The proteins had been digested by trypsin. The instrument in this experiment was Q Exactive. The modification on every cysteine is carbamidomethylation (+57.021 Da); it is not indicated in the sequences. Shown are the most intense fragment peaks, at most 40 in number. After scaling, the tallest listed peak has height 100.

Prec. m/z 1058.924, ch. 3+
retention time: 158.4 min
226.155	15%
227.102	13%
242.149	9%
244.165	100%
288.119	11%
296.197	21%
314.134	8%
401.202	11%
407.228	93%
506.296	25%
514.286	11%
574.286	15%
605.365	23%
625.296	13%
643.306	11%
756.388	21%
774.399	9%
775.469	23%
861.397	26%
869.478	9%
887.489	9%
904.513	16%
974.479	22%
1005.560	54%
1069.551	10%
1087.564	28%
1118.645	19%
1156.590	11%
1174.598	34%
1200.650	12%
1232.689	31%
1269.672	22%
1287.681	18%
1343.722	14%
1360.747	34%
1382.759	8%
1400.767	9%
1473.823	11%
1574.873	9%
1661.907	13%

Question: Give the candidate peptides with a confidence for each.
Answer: ISLPESFLTADIILSTLQNITEGLVVYPK (0.99)

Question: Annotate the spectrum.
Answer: 244.165 [y_2+]; 407.228 [y_3+]; 506.296 [y_4+]; 605.365 [y_5+]; 775.469 [y_7+]; 904.513 [y_8+]; 1005.560 [y_9+]; 1118.645 [y_10+]; 1232.689 [y_11+]; 1360.747 [y_12+]; 1473.823 [y_13+]; 1574.873 [y_14+]; 1661.907 [y_15+]; 1382.759 [y_25++]; 774.399 [b_7+]; 887.489 [b_8+]; 1174.598 [b_11+]; 1287.681 [b_12+]; 1400.767 [b_13+]; 226.155 [y_2-H2O+]; 1343.722 [y_12-NH3+]; 296.197 [b_3-H2O+]; 756.388 [b_7-H2O+]; 869.478 [b_8-H2O+]; 1156.590 [b_11-H2O+]; 1269.672 [b_12-H2O+]; 227.102 [int PE]; 242.149 [int LQ]; 288.119 [int TAD]; 314.134 [int PES]; 401.202 [int LTAD]; 574.286 [int PESFL]

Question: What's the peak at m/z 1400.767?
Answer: The peak at m/z 1400.767 is the ion b_13+, which here means the first 13 residues (ISLPESFLTADII), charge 1+.

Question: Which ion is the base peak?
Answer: The m/z 244.165 peak is y_2+, meaning the last 2 residues (PK), charge 1+.